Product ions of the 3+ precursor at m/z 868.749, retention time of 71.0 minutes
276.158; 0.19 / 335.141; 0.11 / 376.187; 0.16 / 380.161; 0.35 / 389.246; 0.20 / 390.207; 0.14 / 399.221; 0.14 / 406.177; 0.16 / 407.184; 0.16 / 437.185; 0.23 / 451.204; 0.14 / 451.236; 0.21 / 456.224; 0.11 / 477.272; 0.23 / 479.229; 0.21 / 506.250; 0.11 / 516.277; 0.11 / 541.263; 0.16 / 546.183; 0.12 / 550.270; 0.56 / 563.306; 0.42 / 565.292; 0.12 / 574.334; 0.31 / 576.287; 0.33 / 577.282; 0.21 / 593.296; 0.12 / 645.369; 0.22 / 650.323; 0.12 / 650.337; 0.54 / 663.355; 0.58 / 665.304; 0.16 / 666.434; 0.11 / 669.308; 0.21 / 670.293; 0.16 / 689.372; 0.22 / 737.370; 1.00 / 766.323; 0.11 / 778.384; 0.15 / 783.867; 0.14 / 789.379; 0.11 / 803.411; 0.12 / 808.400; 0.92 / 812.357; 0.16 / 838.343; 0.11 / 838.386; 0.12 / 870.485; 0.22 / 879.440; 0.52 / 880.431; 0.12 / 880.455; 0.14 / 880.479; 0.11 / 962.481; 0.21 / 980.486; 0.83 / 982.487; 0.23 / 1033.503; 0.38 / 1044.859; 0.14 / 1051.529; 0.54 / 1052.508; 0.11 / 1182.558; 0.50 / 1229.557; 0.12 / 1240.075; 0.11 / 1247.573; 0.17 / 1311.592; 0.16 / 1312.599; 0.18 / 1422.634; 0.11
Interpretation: (cam)-QGSSLNLFEDVQITEPEAEPESK (20%); alternatively VDLTQSSVTNASSGNDHLNMEKEK (15%)
Different peptides fit this precursor.
Annotated peaks, assuming the first:
1033.503: b(9)
1247.573: b(11) +DV
1229.557: b(11)-H2O

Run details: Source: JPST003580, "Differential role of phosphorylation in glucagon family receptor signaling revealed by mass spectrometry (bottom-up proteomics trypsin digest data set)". The sample originates from Homo sapiens. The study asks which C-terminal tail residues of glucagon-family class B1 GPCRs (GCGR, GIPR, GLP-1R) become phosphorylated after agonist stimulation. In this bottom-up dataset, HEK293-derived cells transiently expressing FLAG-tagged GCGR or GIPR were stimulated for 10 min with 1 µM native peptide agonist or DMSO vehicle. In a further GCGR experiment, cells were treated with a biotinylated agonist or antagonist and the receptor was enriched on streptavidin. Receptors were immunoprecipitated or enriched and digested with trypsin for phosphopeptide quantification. Conditions of this sample: strain: FreeStyle 293-F; material: cells; treatment: vehicle (DMSO); time: 10 min. The proteins were cleaved with trypsin.